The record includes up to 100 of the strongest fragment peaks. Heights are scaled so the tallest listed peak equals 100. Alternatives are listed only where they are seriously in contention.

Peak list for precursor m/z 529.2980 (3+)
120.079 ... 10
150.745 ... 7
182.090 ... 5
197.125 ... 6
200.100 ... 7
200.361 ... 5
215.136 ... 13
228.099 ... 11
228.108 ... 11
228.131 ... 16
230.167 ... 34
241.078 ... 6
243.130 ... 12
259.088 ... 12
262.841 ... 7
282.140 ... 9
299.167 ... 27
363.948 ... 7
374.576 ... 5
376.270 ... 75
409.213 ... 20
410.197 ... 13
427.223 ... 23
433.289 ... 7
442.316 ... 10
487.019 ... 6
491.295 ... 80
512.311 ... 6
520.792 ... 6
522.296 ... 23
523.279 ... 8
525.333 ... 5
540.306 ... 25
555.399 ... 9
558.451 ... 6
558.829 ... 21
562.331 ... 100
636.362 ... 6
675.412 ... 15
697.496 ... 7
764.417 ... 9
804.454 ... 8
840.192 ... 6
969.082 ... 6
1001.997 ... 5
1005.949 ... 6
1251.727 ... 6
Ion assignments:
376.270 y1 +K(tmt)
491.295 y2 +D
562.331 y3 +A
675.412 y4 +L
804.454 y5 +E
200.100 b2 +QA
299.167 b3 +V
427.223 b4 +Q
540.306 b5 +I
182.090 b2-H2O
282.140 b3-NH3
409.213 b4-H2O
410.197 b4-NH3
522.296 b5-H2O
523.279 b5-NH3
636.362 b6-NH3
764.417 b7-H2O
512.311 a5
215.136 int LE-CO
228.131 int VQ
241.078 int EE-H2O
243.130 int LE
259.088 int EE
230.167 intact tag
What it could be:
1) QAVQILEELADK(tmt), almost certain
Intensity explained: 76% | Backbone bonds with an ion: 9 of 11 | Source protein: Endophilin-A2 (Sh3gl1, Q62419) | Protein positions: 228-239 | Species: Mus musculus | Neutral mass: 1584.872 Da | Order taken from the database: Q1-A2, L6-E7

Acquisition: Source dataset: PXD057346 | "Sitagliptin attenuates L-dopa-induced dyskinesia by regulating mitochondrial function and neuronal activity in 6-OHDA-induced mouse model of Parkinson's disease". Species sampled: Mus musculus. Sample conditions: run type: fraction series; material: striatum; mixed conditions: vehicle + L-dopa and sitagliptin + L-dopa; fraction: fraction 07. The sample was digested using trypsin. Mass spectrometer Orbitrap Exploris 240, fragmentation HCD.